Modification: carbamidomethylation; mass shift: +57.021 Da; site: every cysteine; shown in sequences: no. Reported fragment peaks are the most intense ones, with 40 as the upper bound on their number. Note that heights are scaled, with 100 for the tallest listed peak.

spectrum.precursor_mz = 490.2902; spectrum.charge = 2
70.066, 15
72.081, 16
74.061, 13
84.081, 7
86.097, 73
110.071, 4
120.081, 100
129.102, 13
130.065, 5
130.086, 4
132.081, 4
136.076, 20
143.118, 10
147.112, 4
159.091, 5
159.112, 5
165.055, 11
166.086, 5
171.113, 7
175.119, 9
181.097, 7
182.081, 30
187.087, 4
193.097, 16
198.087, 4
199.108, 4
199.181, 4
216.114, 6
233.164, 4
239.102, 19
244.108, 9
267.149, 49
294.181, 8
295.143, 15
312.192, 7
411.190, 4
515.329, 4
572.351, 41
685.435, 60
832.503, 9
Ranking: {"FFLGLNIR": "99%"}
PTMs: none | Calculated mass: 978.5651 Da | Share of listed intensity explained: 59% | Bonds covered: 5 of 7 | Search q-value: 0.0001 | From protein: Long-chain-fatty-acid--CoA ligase ACSBG1 (Acsbg1, Q99PU5) | Species: Mus musculus | Neutral mass: 978.566 Da
What each peak is:
70.066, 15 (unknown)
72.081, 16 (unknown)
74.061, 13 (unknown)
84.081, 7 (unknown)
86.097, 73 (Imm-L/I)
110.071, 4 (unknown)
120.081, 100 (Imm-F)
129.102, 13 (unknown)
130.065, 5 (unknown)
130.086, 4 (unknown)
132.081, 4 (unknown)
136.076, 20 (unknown)
143.118, 10 (int(LG-CO))
147.112, 4 (unknown)
159.091, 5 (unknown)
159.112, 5 (unknown)
165.055, 11 (unknown)
166.086, 5 (unknown)
171.113, 7 (int(LG))
175.119, 9 (y1)
181.097, 7 (unknown)
182.081, 30 (unknown)
187.087, 4 (unknown)
193.097, 16 (unknown)
198.087, 4 (unknown)
199.108, 4 (unknown)
199.181, 4 (unknown)
216.114, 6 (unknown)
233.164, 4 (unknown)
239.102, 19 (unknown)
244.108, 9 (unknown)
267.149, 49 (a2)
294.181, 8 (unknown)
295.143, 15 (b2)
312.192, 7 (unknown)
411.190, 4 (unknown)
515.329, 4 (y4)
572.351, 41 (y5)
685.435, 60 (y6)
832.503, 9 (y7)

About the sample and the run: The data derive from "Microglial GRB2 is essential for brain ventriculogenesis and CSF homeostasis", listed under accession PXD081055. Biological source: Mus musculus. Recorded for this sample: material: whole brain; genotype: wild type (Grb2 fl/fl control). Digestion of the proteins employed trypsin. Tandem mass spectra were obtained on Q Exactive Plus by means of HCD fragmentation.